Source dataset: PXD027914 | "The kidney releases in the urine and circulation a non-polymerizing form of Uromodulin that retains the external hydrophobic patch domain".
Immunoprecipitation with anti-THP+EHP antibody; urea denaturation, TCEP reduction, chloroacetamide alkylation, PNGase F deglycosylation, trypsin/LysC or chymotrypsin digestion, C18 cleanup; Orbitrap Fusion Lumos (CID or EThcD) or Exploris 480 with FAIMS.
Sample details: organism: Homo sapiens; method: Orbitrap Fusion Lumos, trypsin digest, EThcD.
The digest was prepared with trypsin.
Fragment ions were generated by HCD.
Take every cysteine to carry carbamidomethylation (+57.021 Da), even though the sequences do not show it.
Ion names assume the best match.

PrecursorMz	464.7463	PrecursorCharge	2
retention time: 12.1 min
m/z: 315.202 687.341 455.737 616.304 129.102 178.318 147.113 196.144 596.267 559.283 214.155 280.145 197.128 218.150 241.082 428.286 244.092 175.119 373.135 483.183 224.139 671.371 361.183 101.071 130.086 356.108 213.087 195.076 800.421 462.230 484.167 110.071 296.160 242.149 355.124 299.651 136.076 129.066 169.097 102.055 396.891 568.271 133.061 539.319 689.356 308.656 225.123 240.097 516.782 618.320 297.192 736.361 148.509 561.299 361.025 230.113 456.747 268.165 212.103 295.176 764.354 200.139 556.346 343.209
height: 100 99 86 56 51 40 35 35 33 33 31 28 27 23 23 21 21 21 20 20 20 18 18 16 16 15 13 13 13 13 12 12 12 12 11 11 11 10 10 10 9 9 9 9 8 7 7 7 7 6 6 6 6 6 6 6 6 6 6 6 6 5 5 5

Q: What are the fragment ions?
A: 101.07 is a1 | 102.06 is Imm-E | 129.07 is internal-AG | 175.12 is y1 | 214.16 is a2 | 224.14 is b2-H2O | 225.12 is b2-NH3 | 242.15 is b2 | 280.15 is y5^2+ | 295.18 is b3-H2O | 296.16 is b3-NH3 | 299.65 is y6-H2O^2+ | 308.66 is y6^2+ | 361.18 is y3 | 455.74 is prec-H2O^2+ | 462.23 is y4 | 559.28 is y5 | 616.30 is y6 | 687.34 is y7 | 736.36 is b8-H2O | 800.42 is y8

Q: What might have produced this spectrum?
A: QLAGPTGER
How sure: 99%

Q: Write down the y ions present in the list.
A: y1, y3, y4, y5, y6, y7 and y8.